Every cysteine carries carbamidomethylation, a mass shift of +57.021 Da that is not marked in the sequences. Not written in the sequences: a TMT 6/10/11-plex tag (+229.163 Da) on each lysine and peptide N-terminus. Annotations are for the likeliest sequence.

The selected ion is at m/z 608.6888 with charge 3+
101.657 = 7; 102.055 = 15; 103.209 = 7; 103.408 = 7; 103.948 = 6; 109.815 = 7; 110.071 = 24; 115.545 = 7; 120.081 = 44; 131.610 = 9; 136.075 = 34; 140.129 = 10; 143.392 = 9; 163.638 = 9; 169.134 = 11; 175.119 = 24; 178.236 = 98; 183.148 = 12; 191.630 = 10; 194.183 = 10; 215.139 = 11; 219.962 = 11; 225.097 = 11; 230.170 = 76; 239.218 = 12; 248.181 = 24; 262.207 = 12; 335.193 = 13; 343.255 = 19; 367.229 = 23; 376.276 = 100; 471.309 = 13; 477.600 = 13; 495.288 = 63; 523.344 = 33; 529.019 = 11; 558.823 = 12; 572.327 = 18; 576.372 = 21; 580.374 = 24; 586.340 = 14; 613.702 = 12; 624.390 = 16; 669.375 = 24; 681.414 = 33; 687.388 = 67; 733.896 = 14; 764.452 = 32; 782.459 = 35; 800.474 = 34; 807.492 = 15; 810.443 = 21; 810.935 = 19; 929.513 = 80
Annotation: y1 +K = 376.28 | y2 +F = 523.34 | y3 +T = 624.39 | y4 +G = 681.41 | y5 +T = 782.46 | b1 +I = 343.26 | b2 +Q = 471.31 | b3 +D = 586.34 | b4 +T = 687.39 | b5 +I = 800.47 | b6 +E = 929.51 | y5-H2O = 764.45 | b4-H2O = 669.38 | int(TI) = 215.14 | Imm-E = 102.06 | Imm-F = 120.08 | whole tag = 230.17
Possible identities: {"IQDTIEITGTFK": "confident, 99%"}
Modifications: only the fixed ones; Formula: C77[13C]8H140N16[15N]2O25; Theoretical neutral mass: 1823.0446 Da; Intensity explained: 50%; Bonds covered: 11 of 11; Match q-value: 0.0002; From protein: long-chain-fatty-acid--CoA ligase (SLC27A2, A0ABI7Y324); Protein positions: 561-572; Species: Felis catus; Precursor neutral mass: 1823.045 Da

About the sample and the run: Origin (species): Felis catus. Recorded for this sample: material: kidney medulla. Peptides were generated by digestion with trypsin. Run on Orbitrap Fusion Lumos.